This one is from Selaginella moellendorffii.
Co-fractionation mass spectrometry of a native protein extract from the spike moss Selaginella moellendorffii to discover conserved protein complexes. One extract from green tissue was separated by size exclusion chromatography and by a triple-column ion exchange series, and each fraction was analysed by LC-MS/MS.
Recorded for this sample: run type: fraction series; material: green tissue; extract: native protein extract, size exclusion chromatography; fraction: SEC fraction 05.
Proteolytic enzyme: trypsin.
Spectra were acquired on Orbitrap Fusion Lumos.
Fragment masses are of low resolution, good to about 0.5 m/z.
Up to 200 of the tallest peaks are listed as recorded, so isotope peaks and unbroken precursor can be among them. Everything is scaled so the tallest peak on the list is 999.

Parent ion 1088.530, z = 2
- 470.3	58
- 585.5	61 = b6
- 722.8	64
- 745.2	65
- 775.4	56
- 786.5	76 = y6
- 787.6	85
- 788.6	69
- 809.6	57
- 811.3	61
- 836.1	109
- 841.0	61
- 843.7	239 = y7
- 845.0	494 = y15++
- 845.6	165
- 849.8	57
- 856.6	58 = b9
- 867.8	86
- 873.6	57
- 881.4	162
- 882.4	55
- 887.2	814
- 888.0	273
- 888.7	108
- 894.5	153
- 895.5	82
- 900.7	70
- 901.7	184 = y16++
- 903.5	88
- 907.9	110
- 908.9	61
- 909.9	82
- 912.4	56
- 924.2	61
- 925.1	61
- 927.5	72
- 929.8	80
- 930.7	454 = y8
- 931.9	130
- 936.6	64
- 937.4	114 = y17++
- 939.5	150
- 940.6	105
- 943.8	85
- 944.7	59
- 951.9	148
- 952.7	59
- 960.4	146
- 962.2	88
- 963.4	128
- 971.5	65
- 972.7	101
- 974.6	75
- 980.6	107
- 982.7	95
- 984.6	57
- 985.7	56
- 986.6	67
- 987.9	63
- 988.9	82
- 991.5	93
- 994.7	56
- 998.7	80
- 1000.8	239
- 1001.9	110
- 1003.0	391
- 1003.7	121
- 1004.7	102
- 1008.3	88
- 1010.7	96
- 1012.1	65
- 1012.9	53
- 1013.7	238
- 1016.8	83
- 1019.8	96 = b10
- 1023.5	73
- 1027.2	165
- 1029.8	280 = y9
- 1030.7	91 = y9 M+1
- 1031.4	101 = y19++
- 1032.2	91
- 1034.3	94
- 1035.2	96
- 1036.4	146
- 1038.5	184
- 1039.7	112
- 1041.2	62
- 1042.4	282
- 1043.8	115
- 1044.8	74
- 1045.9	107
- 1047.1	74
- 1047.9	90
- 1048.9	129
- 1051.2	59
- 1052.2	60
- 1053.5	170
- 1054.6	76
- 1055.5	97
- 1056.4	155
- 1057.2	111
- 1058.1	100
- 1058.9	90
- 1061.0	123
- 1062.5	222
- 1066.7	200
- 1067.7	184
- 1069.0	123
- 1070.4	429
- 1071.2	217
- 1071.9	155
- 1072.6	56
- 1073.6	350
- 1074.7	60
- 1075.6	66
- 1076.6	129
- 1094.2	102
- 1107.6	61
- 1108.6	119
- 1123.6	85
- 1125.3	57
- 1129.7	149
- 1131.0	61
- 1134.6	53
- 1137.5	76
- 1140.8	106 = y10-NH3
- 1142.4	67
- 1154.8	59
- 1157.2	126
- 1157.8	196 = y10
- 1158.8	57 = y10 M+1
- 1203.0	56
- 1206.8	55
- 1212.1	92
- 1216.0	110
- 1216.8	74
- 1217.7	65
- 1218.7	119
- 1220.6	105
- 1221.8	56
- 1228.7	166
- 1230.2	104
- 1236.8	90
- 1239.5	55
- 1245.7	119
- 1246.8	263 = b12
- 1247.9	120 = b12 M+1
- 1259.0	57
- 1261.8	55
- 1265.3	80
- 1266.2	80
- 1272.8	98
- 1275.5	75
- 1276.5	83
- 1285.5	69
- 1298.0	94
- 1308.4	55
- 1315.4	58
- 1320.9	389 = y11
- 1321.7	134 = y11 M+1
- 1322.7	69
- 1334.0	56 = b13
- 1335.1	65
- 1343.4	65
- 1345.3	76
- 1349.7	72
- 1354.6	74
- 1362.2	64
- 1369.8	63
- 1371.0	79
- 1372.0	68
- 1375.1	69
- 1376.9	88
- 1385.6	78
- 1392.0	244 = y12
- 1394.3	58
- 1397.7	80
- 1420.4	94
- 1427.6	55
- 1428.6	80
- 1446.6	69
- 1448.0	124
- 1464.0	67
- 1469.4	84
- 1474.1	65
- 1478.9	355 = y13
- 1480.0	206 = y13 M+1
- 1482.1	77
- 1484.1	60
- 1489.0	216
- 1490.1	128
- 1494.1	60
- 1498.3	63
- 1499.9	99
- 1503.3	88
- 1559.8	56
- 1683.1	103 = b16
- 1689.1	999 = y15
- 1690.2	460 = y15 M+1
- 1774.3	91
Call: DTSALPISAYQVSGEYSM[Oxidation]IK
Conf.: high
Modified residues: oxidation on M18; Calculated monoisotopic mass: 2175.0406 Da; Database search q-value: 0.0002; Precursor neutral mass: 2175.045 Da; Residues the ladder does not order: T2-S3, E15-Y16, S17-K20